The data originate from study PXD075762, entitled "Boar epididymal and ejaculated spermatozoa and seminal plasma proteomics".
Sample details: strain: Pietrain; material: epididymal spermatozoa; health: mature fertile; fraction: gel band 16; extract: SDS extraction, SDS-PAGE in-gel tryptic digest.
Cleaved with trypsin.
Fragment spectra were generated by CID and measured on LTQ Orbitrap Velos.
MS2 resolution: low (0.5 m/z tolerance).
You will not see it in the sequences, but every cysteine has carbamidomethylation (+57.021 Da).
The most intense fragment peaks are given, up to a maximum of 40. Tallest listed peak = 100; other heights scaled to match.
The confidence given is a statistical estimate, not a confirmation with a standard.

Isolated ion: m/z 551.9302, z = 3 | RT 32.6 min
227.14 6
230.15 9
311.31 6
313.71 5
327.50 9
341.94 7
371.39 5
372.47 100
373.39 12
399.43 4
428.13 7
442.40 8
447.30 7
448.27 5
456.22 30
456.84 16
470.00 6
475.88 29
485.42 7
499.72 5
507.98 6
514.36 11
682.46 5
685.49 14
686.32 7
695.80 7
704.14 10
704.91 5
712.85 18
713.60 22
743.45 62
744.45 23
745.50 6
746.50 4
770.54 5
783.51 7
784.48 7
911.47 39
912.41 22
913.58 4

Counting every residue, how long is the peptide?
It contains 15 residues.

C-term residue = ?
E, that is, glutamate.

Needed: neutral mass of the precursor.
Computed: 1652.769 Da. Method: (m/z − 1.00728) × 3.

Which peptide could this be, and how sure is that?
GGDPTKEPEPVVHYE
Match probability: 0.99
Other candidates: n/a

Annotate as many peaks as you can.
y2 +YE = 311.31, y6 = 743.45, y6++ = 372.47, y8++ +PE = 485.42, y12++ = 712.85, y12+++ = 475.88, y13++ +D = 770.54, y13+++ = 514.36, b3 +GGD = 230.15, b7 = 685.49, b9 +PE = 911.47, b9++ = 456.22, y12-H2O++ = 704.14, b7 13C = 686.32, y6 13C = 744.45, b9 13C = 912.41

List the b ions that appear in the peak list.
b3, b7 and b9.

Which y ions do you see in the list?
y2, y6, y8, y12 and y13.

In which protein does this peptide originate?
NADH dehydrogenase [ubiquinone] 1 beta subcomplex subunit 8, mitochondrial (NDUFB8, F1RWL7), residues 171 to 185 (shared; other genes: 1).

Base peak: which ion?
The ion at m/z 372.47 is y6++, corresponding to the last 6 residues (PVVHYE), charge 2+.